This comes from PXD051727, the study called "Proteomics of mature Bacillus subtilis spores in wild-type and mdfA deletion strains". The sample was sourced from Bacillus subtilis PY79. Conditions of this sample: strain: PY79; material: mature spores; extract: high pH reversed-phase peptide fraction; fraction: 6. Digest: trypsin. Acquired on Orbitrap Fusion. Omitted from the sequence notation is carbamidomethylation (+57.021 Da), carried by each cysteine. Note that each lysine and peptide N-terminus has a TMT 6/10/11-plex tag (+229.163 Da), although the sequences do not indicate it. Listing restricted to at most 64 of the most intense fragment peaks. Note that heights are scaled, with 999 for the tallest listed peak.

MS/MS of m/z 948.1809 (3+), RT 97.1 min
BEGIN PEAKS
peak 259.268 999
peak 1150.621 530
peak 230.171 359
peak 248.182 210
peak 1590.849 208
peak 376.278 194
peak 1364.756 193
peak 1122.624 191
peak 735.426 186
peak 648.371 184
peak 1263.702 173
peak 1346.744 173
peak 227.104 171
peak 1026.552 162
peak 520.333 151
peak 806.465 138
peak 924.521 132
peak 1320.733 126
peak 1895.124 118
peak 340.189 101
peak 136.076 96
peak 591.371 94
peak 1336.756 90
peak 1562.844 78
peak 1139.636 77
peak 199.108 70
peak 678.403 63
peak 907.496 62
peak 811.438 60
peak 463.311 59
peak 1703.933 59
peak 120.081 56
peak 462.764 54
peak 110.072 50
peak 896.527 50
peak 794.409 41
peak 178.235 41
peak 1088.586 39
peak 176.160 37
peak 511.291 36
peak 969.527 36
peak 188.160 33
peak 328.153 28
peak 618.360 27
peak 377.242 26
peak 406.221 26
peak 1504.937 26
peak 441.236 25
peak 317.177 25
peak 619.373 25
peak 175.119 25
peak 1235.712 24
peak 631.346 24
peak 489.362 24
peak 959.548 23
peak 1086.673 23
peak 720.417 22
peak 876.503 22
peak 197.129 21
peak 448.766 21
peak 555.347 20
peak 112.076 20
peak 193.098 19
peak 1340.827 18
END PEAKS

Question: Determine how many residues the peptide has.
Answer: Residues: 22.

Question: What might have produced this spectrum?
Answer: RFDYLPEITPELLGYAGSAGSK
Match probability: 99%
Runners-up: none found

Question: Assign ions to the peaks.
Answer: b7 1150.62 | tag ion 230.17 | b11 1590.85 | y1 376.28 | b9 1364.76 | a7 1122.62 | y6 735.43 | b3 648.37 | b8 1263.70 | b9-H2O 1346.74 | internal PE 227.10 | y9 1026.55 | y3 520.33 | y7 806.47 | b5 924.52 | internal LPE 340.19 | imm Y 136.08 | y4 591.37 | a9 1336.76 | y14-NH3 1562.84 | y10 1139.64 | internal TP 199.11 | y5 678.40 | b5-NH3 907.50 | b4 811.44 | y2 463.31 | b12 1703.93 | imm F 120.08 | b5 2+ 462.76 | a5 896.53 | b4-NH3 794.41 | b6 2+ 511.29 | y8 969.53 | internal TPE 328.15 | b4 2+ 406.22 | internal PEIT 441.24 | a8 1235.71 | b3-NH3 631.35

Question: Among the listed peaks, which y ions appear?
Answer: y1, y2, y3, y4, y5, y6, y7, y8, y9 and y10.

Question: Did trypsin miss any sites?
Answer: 1 missed, following R1.

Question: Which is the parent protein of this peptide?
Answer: Glutamate 5-kinase 1 (proB, P39820), residues 186 to 207.

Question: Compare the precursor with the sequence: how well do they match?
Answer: Theoretical m/z 948.1846; mass error -3.9 ppm.